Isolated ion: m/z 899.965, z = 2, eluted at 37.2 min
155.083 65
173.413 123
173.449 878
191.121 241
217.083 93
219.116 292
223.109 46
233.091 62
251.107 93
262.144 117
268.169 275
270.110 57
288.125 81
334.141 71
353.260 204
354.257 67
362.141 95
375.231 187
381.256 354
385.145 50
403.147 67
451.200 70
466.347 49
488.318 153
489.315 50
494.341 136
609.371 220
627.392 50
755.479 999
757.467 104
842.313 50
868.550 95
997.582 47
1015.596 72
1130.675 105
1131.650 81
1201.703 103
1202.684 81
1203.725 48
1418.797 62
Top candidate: AFYSEADFIPGLIIDK (0.90)
Modified residues: none
Formula: C86H127N17O25
Matched intensity: 55%
Protein's organism: Fusobacterium nucleatum
Precursor neutral mass: 1797.915 Da
Fragment ions:
262.144	y(2)+
375.231	y(3)+
488.318	y(4)+
755.479	y(7)+
1130.675	y(10)+
1201.703	y(11)+
219.116	b(2)+
451.200	b(4)-H2O+
191.121	a(2)+
268.169	int(IPG)
288.125	int(SEA)
381.256	int(IPGL)
494.341	int(PGLII)
609.371	int(PGLIID)

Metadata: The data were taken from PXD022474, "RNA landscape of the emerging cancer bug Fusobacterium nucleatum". The sample was prepared from Fusobacterium nucleatum subsp. nucleatum ATCC 23726. Protease used: trypsin. Spectra were recorded on Orbitrap Fusion using HCD fragmentation.